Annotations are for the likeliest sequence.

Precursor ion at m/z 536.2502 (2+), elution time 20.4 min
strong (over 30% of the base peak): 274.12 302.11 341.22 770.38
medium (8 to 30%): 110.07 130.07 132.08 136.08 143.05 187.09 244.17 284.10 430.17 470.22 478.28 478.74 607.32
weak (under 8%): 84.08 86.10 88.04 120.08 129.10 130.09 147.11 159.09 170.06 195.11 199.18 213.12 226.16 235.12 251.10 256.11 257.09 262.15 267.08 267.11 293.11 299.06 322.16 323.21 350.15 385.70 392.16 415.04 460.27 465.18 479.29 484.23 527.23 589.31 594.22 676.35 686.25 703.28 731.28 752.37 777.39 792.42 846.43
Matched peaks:
147.11 y_1
244.17 y_2
341.22 y_3
478.28 y_4
607.32 y_5
770.38 y_6
385.70 y_6++
478.74 y_7++
302.11 b_2
465.18 b_3
594.22 b_4
731.28 b_5
129.10 y_1-H2O
130.09 y_1-NH3
226.16 y_2-H2O
323.21 y_3-H2O
460.27 y_4-H2O
589.31 y_5-H2O
752.37 y_6-H2O
470.22 y_7-NH3++
284.10 b_2-H2O
88.04 a_1
274.12 a_2
703.28 a_5
195.11 internal PP
235.12 internal HP
267.11 internal EH
293.11 internal YE
322.16 internal WY-CO
350.15 internal WY
430.17 internal YEH
84.08 K-NH3 immonium
110.07 H immonium
136.08 Y immonium
159.09 W immonium
Match: N[Deamidated]WYEHPPK
ID confidence: very high
Modified residues: deamidation on N1 | Molecular formula: C51H66N12O14 | Theoretical neutral mass: 1070.4821 Da | Error: +3.5 ppm | Bond coverage: 7 of 7 | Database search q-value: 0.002 | Order not shown by the fragments: none

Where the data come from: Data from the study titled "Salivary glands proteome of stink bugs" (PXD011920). Comparative proteomics of salivary glands from two phytophagous stink bugs, the invasive brown marmorated stink bug and the native southern green stink bug, to characterise salivary proteins potentially involved in plant-insect interactions. Salivary glands were dissected from mature females of each species and analysed by LC-MS/MS. Recorded for this sample: material: salivary glands (mature females); extract: soluble protein, trypsin digest. The protease used was trypsin. The peptides were measured on Q Exactive Plus.